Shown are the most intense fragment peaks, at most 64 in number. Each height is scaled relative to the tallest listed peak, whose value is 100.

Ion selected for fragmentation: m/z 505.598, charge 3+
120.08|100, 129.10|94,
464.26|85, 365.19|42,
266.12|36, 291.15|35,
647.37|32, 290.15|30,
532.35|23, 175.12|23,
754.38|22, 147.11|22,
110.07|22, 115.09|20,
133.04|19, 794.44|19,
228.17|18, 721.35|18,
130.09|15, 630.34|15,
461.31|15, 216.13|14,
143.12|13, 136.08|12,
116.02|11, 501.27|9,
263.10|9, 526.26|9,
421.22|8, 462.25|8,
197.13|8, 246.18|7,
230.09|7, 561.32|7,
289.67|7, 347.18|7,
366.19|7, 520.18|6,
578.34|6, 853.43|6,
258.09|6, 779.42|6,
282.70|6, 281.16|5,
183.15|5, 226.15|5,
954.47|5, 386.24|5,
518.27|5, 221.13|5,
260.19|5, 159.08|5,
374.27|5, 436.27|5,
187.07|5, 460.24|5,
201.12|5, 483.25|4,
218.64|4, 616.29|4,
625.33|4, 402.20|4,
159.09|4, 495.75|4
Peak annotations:
y_1 147.11
y_2 246.18
y_3 374.27
y_4 461.31
y_5 532.35
y_6 647.37
y_7 794.44
y_8 954.47
y_9²⁺ 526.26
y_11²⁺ 625.33
b_2 266.12
b_3 365.19
b_4 464.26
b_5 561.32
b_5²⁺ 281.16
b_6 721.35
y_1-H2O 129.10
y_1-NH3 130.09
y_2-H2O 228.17
y_6-NH3 630.34
b_3-H2O 347.18
a_4 436.27
AS internal 159.08
DA internal 187.07
VP internal 197.13
SK internal 216.13
PC(+57.02)-CO internal 230.09
PC(+57.02) internal 258.09
FD internal 263.10
ASKV internal 386.24
DASK internal 402.20
PC(+57.02)FD internal 520.18
imm(H) 110.07
imm(F) 120.08
imm(C(cam)) 133.04
Best hit: (+57.02)-AHVVPC(+57.02)FDASKVK - about even or AH(+57.02)VVPC(+57.02)FDASKVK - less likely

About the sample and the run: The material is from Homo sapiens. Experimental condition: strain: LN308 glioblastoma cell line; material: conditioned medium (secretome); medium: serum-free DMEM; extract: ethanol-precipitated proteins, tryptic digest. enzyme=trypsin. The instrument in this experiment was Q Exactive; ions were fragmented by HCD.